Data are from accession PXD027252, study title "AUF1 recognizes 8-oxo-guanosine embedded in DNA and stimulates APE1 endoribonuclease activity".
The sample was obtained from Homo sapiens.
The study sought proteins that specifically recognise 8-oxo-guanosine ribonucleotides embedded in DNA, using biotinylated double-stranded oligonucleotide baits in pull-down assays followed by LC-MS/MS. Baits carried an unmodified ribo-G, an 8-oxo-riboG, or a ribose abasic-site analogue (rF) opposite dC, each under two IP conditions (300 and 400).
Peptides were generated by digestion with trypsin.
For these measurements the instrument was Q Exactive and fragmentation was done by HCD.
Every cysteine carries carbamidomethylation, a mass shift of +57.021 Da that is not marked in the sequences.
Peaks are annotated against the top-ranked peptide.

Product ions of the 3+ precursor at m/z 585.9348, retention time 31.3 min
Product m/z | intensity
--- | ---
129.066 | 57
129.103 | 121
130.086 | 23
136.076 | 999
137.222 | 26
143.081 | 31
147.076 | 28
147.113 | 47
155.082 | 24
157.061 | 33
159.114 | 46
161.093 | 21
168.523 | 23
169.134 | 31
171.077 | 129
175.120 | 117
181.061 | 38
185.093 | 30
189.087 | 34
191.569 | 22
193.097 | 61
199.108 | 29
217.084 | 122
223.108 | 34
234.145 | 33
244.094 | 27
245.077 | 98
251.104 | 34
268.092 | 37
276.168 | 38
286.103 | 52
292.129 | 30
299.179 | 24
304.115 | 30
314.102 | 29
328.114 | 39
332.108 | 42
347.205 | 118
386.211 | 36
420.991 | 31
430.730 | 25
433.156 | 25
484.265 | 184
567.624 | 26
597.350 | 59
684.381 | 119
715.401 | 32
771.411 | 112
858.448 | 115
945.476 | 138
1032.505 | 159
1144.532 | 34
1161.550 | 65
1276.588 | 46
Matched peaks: 175.120 y_1 | 276.168 y_2 | 347.205 y_3 | 484.265 y_4 | 597.350 y_5 | 299.179 y_5²⁺ | 684.381 y_6 | 771.411 y_7 | 386.211 y_7²⁺ | 858.448 y_8 | 945.476 y_9 | 1032.505 y_10 | 1161.550 y_11 | 1276.588 y_12 | 129.066 b_2 | 292.129 b_3 | 1144.532 y_11-NH3 | 161.093 internal ST-CO | 171.077 internal ST-H2O | 189.087 internal ST | 217.084 internal TD | 223.108 internal YS-CO | 245.077 internal DE | 251.104 internal YS | 286.103 internal STD-H2O | 304.115 internal STD | 314.102 internal DES-H2O | 332.108 internal DES | 433.156 internal STDE | 136.076 imm Y
Match: AGYSTDESSSSSLHATR
Estimated confidence: very high
Mods: none
Molecular formula: C70H110N22O31
Precursor mass error: +6.7 ppm
Cleavages seen: 14 of 16
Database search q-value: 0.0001
Protein match: RNA-binding protein FXR2 (FXR2, P51116)
Protein positions: 407-423
Observed mass: 1754.783 Da
Order not fixed by the main ion series: A1-G2, S4-T5